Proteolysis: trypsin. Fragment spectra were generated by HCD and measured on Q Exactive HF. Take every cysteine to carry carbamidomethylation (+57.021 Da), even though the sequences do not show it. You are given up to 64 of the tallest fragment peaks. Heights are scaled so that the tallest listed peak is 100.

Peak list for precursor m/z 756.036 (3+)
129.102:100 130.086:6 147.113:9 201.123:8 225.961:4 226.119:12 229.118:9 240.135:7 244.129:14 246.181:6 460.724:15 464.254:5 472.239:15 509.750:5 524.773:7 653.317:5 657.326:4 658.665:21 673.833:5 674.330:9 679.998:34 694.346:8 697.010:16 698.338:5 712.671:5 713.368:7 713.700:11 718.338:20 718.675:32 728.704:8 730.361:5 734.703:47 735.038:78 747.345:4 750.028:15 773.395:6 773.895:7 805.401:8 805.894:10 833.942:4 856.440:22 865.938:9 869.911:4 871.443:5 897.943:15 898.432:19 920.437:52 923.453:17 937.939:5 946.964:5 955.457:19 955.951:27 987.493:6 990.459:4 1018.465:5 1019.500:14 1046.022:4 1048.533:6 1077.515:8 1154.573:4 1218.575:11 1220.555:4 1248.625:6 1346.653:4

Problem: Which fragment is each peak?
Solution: 147.113 [y1 +K]; 246.181 [y2 +V]; 464.254 [y4 +AM[Oxidation]]; 694.346 [y6 +TE]; 920.437 [y8 +PE]; 460.724 [y8^2]; 1048.533 [y9 +K]; 524.773 [y9^2]; 1248.625 [y11 +AE]; 698.338 [y12^2 +M[Oxidation]]; 805.401 [y14^2 +TL]; 897.943 [y16^2 +GQ]; 955.457 [y17^2 +D]; 1019.500 [y18^2 +K]; 679.998 [y18^3]; 718.338 [y19^3 +D]; 229.118 [b2 +ID]; 472.239 [b4 +KD]; 657.326 [b6 +GQ]; 871.443 [b8 +TL]; 509.750 [b9^2 +M[Oxidation]]; 1218.575 [b11 +AE]; 1346.653 [b12 +K]; 673.833 [b12^2]; 129.102 [y1-18]; 130.086 [y1-17]; 856.440 [y8-64]; 773.395 [y14-64^2]; 865.938 [y16-64^2]; 923.453 [y17-64^2]; 987.493 [y18-64^2]; 1154.573 [b11-64]; 713.368 [b13-18^2]; 201.123 [a2]; 734.703 [p-64^3]; 750.028 [p-18^3]; 718.675 [y19^3 isotope]; 735.038 [p-64^3 isotope]; 773.895 [y14-64^2 isotope]; 955.951 [y17^2 isotope]

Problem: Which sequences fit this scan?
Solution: IDKDGQTLM[Oxidation]AEKPETEAM[Oxidation]VK
Estimated confidence: 99%
Next best: nothing close